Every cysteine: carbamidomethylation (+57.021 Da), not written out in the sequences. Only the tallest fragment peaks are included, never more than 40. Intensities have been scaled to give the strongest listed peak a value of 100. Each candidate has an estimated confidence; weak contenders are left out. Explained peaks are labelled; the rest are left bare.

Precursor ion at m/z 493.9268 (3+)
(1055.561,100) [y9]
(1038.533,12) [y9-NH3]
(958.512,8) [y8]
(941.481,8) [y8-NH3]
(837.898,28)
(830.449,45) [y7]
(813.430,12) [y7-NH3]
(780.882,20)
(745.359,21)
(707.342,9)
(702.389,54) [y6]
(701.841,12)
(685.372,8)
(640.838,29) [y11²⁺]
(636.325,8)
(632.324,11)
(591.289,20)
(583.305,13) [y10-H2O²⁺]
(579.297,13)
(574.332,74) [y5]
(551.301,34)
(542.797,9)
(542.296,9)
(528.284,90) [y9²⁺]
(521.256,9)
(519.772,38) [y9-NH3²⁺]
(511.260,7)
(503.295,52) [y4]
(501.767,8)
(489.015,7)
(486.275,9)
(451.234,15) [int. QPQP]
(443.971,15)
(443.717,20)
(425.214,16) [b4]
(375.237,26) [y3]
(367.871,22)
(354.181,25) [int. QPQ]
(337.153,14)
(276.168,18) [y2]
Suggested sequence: AQPQPQQQAQVTR, probability 99%
Mods: none
Formula: C61H102N22O21
Explained intensity: 67%
Precursor neutral mass: 1478.759 Da
Order not shown by the fragments: A1-Q2, P3-Q4, T12-R13

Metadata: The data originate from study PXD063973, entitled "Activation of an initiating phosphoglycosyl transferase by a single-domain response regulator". Material from Myxococcus xanthus DK 1622 was analysed. Sample conditions: strain: DK1622 background; material: cells. Proteins were proteolysed with trypsin. MS2 spectra: HCD, acquired on Orbitrap Exploris 480.